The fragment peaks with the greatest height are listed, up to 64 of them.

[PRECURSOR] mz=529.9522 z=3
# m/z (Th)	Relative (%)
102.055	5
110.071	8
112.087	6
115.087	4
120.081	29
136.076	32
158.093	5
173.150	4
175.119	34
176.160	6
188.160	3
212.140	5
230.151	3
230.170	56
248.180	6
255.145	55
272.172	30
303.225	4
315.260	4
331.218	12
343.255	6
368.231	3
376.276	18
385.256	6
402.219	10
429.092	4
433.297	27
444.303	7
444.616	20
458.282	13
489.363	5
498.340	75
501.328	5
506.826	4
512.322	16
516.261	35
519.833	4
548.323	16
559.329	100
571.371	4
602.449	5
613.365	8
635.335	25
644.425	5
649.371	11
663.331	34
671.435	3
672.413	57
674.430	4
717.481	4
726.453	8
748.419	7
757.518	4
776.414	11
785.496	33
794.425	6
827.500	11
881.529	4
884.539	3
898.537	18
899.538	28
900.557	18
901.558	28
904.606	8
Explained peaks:
376.276,y1 +K[TMT6plex]
433.297,y2 +G
548.323,y3 +N[Deamidated]
649.371,y4 +T
402.219,b2 +[TMT6plex]-GD
516.261,b3 +N
663.331,b4 +F
776.414,b5 +L
794.425,y5-18
635.335,a4
748.419,a5
120.081,Imm-F
136.076,Imm-Y
230.170,cleaved tag
Rank 1: [TMT6plex]-GDNFLYTN[Deamidated]GK[TMT6plex], very strong, 99%
Modified residues: a TMT 6/10/11-plex tag on the N-terminus, deamidation on N8 and a TMT 6/10/11-plex tag on K10; Formula: C66[13C]8H112N14[15N]2O22; Theoretical neutral mass: 1586.8346 Da; Precursor mass error: +0.1 ppm; Matched intensity: 31%; Backbone bonds with an ion: 8 of 9; Species: Rattus norvegicus; Residues the ladder does not order: G1-D2

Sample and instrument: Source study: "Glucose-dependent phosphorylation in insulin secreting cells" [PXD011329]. Species: Rattus norvegicus. Recorded for this sample: strain: INS-1E; material: cell lysate; medium: Krebs-Ringer bicarbonate HEPES buffer; multiplexed conditions: high glucose 16.7 mM and low glucose 2.5 mM at 5, 30 and 60 min. For digestion, trypsin was used. Tandem mass spectra were obtained on LTQ Orbitrap Elite.